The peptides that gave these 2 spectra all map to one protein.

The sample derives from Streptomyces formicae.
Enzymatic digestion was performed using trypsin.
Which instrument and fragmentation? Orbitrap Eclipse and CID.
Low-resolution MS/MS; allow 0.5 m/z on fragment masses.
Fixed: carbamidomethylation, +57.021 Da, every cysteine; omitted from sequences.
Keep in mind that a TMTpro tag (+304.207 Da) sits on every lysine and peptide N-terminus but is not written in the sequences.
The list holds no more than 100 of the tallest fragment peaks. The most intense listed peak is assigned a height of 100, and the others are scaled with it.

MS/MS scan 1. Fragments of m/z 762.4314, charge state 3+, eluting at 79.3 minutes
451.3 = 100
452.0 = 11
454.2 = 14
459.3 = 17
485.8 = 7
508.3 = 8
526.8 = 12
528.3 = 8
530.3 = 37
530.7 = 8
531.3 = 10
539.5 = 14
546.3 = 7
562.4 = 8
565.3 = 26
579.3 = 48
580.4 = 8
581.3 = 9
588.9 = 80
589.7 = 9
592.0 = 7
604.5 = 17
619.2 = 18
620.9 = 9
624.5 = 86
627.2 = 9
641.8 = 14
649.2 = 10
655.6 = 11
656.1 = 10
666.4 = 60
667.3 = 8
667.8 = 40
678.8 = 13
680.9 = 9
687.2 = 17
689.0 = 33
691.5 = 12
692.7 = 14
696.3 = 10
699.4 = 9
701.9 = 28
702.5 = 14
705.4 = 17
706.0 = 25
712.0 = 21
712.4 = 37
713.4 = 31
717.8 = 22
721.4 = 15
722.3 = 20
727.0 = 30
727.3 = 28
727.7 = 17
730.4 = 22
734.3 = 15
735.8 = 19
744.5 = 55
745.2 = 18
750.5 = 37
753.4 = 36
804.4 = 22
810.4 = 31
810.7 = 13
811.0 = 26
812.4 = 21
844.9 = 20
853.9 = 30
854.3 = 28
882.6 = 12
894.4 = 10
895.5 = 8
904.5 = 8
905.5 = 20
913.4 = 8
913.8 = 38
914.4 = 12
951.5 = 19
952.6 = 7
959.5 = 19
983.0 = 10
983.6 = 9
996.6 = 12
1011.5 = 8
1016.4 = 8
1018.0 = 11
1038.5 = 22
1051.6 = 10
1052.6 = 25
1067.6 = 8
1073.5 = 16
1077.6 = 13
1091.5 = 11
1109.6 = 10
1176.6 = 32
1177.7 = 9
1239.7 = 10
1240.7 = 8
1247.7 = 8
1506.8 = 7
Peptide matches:
#1 DIATVTTAVASGDLSQK | 99%
Fragment annotation: 451.3 (y1), 579.3 (y2), 666.4 (y3), 894.4 (y5), 951.5 (y6), 1038.5 (y7), 1109.6 (y8), 604.5 (b3), 705.4 (b4), 804.4 (b5), 905.5 (b6), 1077.6 (b8), 539.5 (b8^2), 1176.6 (b9), 588.9 (b9^2), 1247.7 (b10), 624.5 (b10^2), 667.8 (b11^2), 696.3 (b12^2), 1506.8 (b13), 810.4 (b14^2), 853.9 (b15^2), 546.3 (y8-H2O^2), 530.3 (b8-H2O^2), 580.4 (y2 isotope), 667.3 (y3 isotope), 952.6 (y6 isotope), 1177.7 (b9 isotope)

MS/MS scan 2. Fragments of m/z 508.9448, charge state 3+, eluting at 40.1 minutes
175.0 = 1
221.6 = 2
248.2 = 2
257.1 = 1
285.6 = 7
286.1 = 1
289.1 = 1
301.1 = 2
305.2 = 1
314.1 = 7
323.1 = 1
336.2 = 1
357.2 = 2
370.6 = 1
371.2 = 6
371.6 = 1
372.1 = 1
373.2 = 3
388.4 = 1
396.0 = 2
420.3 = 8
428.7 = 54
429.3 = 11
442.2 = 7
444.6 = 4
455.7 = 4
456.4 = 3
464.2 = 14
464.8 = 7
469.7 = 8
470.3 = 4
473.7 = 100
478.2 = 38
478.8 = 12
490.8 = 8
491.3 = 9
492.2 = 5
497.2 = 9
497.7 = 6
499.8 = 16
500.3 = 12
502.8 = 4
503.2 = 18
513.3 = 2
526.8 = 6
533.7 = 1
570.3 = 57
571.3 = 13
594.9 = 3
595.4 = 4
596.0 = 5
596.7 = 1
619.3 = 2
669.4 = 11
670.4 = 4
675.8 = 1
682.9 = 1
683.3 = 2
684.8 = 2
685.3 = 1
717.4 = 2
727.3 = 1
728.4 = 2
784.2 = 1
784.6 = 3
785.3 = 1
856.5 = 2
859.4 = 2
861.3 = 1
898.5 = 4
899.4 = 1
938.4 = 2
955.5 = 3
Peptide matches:
#1 HANNDVPNAIR | 99%
Fragment annotation: 570.3 (y5), 285.6 (y5^2), 669.4 (y6), 784.6 (y7), 898.5 (y8), 442.2 (b1), 314.1 (b3^2), 371.2 (b4^2), 856.5 (b5), 428.7 (b5^2), 955.5 (b6), 478.2 (b6^2), 526.8 (b7^2), 469.7 (b6-NH3^2 or b6-H2O^2), 503.2 (precursor-H2O^3), 571.3 (y5 isotope), 670.4 (y6 isotope), 899.4 (y8 isotope)

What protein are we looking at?
Circadian input-output histidine kinase CikA (KY5_5876, A0A291QHD3).